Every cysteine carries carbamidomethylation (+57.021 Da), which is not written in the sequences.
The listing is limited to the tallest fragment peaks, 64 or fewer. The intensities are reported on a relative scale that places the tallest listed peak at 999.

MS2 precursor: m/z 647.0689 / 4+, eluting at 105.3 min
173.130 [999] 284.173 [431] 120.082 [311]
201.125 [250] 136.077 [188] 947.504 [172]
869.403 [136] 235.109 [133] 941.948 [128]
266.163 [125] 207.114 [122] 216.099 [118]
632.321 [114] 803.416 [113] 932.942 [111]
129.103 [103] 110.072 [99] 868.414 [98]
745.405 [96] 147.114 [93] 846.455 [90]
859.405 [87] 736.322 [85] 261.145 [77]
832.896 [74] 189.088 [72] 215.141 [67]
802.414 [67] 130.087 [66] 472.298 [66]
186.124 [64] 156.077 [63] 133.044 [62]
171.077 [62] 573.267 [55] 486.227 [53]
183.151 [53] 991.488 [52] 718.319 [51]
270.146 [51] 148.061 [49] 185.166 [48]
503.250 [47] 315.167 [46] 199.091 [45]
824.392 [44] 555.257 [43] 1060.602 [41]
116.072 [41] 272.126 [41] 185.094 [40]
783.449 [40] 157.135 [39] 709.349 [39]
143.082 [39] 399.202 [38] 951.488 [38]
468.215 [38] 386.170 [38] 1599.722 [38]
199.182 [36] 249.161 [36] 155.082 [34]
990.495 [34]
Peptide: SLSTTNVFACSDRPTVIYSSN[+0.9840]HK 0.99
PTMs: deamidation on N21
Chemical formula: C110H173N31O39S
Calculated mass: 2584.2228 Da
Error: +9.2 ppm
Share of listed intensity explained: 63%
Bonds covered: 9 of 22
Taxon: Homo sapiens
Observed mass: 2584.246 Da
Order not fixed by the main ion series: S1-L2, S3-N6, C10-Y18
Labelled peaks:
147.11,y1
284.17,y2
399.20,y3
573.27,y5
832.90,y14++
868.41,y15++
941.95,y16++
991.49,y17++
201.13,b2
129.10,y1-H2O
130.09,y1-NH3
266.16,y2-H2O
235.11,y4-NH3++
555.26,y5-H2O
718.32,y6-H2O
859.41,y15-H2O++
932.94,y16-H2O++
270.15,b3-H2O
173.13,a2
171.08,int. ST-H2O
189.09,int. ST
216.10,int. TN
315.17,int. TNV
110.07,Imm-H
120.08,Imm-F
133.04,Imm-C(cam)
136.08,Imm-Y

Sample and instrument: Sample species: Homo sapiens. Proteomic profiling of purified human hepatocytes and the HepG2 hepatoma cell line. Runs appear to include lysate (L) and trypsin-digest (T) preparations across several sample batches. The enzyme used for digestion was trypsin. The data were collected using HCD fragmentation.